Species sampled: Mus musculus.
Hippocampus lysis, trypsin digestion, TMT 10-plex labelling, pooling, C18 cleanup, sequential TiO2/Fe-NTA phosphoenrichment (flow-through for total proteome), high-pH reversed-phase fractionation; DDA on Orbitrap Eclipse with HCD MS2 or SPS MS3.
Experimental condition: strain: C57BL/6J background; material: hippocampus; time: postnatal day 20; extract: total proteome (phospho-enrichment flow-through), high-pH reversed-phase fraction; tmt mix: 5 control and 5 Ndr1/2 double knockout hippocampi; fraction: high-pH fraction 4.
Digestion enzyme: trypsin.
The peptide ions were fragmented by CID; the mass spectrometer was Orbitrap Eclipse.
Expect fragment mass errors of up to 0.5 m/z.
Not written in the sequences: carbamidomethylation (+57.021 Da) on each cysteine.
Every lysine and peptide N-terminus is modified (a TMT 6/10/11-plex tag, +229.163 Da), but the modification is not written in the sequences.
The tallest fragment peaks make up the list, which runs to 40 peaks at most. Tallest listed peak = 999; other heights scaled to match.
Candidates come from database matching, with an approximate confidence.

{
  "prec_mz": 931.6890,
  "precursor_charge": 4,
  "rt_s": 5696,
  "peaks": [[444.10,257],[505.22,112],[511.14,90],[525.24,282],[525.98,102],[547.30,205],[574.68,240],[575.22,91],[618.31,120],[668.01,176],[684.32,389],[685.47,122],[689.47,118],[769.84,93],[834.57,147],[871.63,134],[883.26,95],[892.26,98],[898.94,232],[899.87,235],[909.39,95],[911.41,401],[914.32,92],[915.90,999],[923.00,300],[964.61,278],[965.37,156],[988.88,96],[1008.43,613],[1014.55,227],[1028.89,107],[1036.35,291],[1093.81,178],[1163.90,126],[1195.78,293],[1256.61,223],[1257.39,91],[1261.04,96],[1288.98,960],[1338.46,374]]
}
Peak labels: y2 +EK at 505.22, y3 +L at 618.31, y4 +A at 689.47, y13++ at 871.63, y15++ +GE at 964.61, y16++ +E at 1028.89, y17++ +E at 1093.81, b3 +AFV at 547.30, b4 +H at 684.32, b11++ at 769.84, b12++ +E at 834.57, b13++ +E at 898.94, b23+++ at 988.88, b25+++ +AA at 1036.35, b4 13C at 685.47
Ranking: {"AFVHW[+31.9898]YVGEGMEEGEFSEAREDM[+15.9949]AALEK": "30%", "AFVHWYVGEGM[+31.9898]EEGEFSEAREDM[+15.9949]AALEK": "10%"}
These differ only in where the modification sits.